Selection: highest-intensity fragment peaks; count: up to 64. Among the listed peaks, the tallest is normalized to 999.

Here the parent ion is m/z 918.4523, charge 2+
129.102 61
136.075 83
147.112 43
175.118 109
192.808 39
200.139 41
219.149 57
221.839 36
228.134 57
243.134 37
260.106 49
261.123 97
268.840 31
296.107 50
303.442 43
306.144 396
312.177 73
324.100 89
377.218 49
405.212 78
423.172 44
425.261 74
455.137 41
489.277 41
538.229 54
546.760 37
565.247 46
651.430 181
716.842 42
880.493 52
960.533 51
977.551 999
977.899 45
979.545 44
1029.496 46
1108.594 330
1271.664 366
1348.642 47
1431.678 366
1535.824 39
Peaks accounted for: [(136.075, "imm. Y"), (175.118, "y1"), (260.106, "VC[Carbamidomethyl] internal"), (296.107, "C[Carbamidomethyl]Y-CO internal"), (306.144, "b3"), (312.177, "y2"), (324.100, "C[Carbamidomethyl]Y internal"), (377.218, "a4"), (405.212, "b4"), (423.172, "VC[Carbamidomethyl]Y internal"), (425.261, "y3"), (455.137, "C[Carbamidomethyl]YM internal"), (489.277, "y8(2+)"), (565.247, "b5"), (651.430, "y5"), (880.493, "y7"), (960.533, "y8-NH3"), (977.551, "y8"), (1108.594, "y9"), (1271.664, "y10"), (1431.678, "y11")]
Match: SAFVC[Carbamidomethyl]YMPNDLLIHR
ID confidence: 99%
Mods: carbamidomethylation on C5
Formula: C82H126N22O22S2
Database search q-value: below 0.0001
From protein: GTP-binding protein YqeH (BATR1942_11155, A0ABM5LZ54)
Position in protein: 272-286
Protein's organism: Bacillus atrophaeus
Neutral mass: 1834.890 Da
Stretches of unproven order: S1-F3, N9-D10

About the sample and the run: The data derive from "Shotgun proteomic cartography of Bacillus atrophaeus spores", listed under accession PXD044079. The sample analysed here came from Bacillus atrophaeus ATCC 9372. Experimental condition: strain: ATCC 9372; material: spores; extract: SDS-PAGE single band, trypsin digest. Proteins were digested with trypsin. Which instrument? Q Exactive HF.